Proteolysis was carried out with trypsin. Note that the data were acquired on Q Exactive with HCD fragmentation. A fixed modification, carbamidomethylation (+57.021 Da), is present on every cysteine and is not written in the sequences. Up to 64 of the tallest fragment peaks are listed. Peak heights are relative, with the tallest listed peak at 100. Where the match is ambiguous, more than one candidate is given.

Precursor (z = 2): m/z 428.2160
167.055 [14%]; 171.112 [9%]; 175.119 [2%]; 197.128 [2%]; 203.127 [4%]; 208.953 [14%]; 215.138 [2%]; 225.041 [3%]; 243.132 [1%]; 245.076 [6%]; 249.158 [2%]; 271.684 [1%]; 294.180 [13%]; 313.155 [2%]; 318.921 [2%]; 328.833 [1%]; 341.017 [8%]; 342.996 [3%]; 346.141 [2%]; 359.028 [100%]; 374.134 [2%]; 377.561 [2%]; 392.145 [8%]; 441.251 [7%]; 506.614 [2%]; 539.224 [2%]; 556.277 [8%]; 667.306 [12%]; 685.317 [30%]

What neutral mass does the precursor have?
854.417 Da, where the mass equals 2 times (m/z − 1.00728).

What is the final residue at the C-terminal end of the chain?
K = lysine.

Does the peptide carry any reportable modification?
None to report.

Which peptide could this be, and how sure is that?
  GLEDFFK, 0.98

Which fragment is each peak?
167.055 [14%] ?; 171.112 [9%] b2+; 175.119 [2%] ?; 197.128 [2%] ?; 203.127 [4%] ?; 208.953 [14%] ?; 215.138 [2%] ?; 225.041 [3%] ?; 243.132 [1%] ?; 245.076 [6%] ?; 249.158 [2%] ?; 271.684 [1%] ?; 294.180 [13%] y2+; 313.155 [2%] ?; 318.921 [2%] ?; 328.833 [1%] ?; 341.017 [8%] ?; 342.996 [3%] ?; 346.141 [2%] ?; 359.028 [100%] ?; 374.134 [2%] EDF-H2O internal; 377.561 [2%] ?; 392.145 [8%] EDF internal; 441.251 [7%] y3+; 506.614 [2%] ?; 539.224 [2%] ?; 556.277 [8%] y4+; 667.306 [12%] y5-H2O+; 685.317 [30%] y5+

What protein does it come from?
Uncharacterized protein aq_1439 (aq_1439, O67428), residues 587 to 593.